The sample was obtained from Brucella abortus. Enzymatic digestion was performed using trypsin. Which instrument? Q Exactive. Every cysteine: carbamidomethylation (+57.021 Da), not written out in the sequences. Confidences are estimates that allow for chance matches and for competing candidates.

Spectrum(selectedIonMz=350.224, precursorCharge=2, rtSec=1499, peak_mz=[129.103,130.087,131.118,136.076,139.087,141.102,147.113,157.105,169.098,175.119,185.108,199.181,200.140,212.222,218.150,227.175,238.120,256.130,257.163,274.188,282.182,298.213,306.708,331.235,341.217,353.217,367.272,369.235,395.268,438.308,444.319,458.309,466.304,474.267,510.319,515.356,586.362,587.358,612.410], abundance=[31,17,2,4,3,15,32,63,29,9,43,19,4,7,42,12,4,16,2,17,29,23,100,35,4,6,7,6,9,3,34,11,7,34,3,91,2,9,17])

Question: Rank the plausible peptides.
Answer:
#1 SPALLAK: 99%

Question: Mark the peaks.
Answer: 147.113: y1, 218.150: y2, 331.235: y3, 444.319: y4, 515.356: y5, 612.410: y6, 306.708: y6²⁺, 256.130: b3, 129.103: y1-H2O, 130.087: y1-NH3, 200.140: y2-H2O, 238.120: b3-H2O, 341.217: parent-H2O²⁺, 141.102: internal-PA-CO, 169.098: internal-PA, 199.181: internal-LL-CO, 227.175: internal-LL, 282.182: internal-PAL, 298.213: internal-ALL, 395.268: internal-PALL, 466.304: internal-PALLA

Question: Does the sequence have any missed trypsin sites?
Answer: Count: 0.

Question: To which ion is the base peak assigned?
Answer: m/z 306.708 = y6²⁺; the last 6 residues (PALLAK), charge 2+.

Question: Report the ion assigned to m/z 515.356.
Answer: m/z 515.356 is assigned as y5, that is, the last 5 residues (ALLAK), charge 1+.

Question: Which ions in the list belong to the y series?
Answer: y1, y2, y3, y4, y5 and y6.